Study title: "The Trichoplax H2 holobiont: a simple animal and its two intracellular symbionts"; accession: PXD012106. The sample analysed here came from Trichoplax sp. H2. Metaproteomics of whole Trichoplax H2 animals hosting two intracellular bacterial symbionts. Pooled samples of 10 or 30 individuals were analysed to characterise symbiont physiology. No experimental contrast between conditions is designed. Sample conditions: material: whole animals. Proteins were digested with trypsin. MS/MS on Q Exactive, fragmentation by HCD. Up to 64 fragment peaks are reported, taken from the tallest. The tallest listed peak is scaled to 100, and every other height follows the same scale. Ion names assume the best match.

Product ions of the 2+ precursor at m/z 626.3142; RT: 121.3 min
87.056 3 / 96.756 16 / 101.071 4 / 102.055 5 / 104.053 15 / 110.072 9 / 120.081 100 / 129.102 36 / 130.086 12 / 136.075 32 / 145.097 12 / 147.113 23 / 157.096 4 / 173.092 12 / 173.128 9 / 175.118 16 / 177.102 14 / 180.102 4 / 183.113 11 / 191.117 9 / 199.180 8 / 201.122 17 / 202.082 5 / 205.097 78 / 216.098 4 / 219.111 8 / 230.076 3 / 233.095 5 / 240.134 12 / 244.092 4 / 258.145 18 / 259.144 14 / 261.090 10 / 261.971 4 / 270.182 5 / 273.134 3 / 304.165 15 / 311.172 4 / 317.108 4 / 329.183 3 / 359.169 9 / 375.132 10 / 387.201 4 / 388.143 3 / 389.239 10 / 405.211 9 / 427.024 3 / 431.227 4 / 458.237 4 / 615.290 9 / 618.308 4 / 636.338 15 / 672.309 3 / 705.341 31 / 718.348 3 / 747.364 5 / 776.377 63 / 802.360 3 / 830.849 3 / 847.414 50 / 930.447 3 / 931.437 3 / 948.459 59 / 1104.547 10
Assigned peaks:
- 147.11: y1
- 389.24: y3
- 618.31: y5
- 705.34: y6
- 776.38: y7
- 847.41: y8
- 948.46: y9
- 1104.55: y11
- 205.10: b2
- 304.17: b3
- 405.21: b4
- 129.10: y1-18
- 130.09: y1-17
- 258.15: y2-18
- 930.45: y9-18
- 931.44: y9-17
- 387.20: b4-18
- 458.24: b5-18
- 177.10: a2
- 145.10: int(TA-28)
- 157.10: int(GV)
- 173.09: int(TA)
- 173.13: int(VT-28)
- 183.11: int(VT-18)
- 201.12: int(VT)
- 202.08: int(SN)
- 230.08: int(ND)
- 317.11: int(SND)
- 329.18: int(GVTA)
- 388.14: int(ASND)
- 87.06: N immonium
- 102.06: E immonium
- 120.08: F immonium
Ranking:
1. FGVTAASNDLEK	99%
Monoisotopic mass: 1250.6143 Da
Precursor mass error: -0.3 ppm
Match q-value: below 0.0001
From protein: COMM domain-containing protein (TRIADDRAFT_63824, B3RUE7)
Position in protein: 141-152
Precursor neutral mass: 1250.614 Da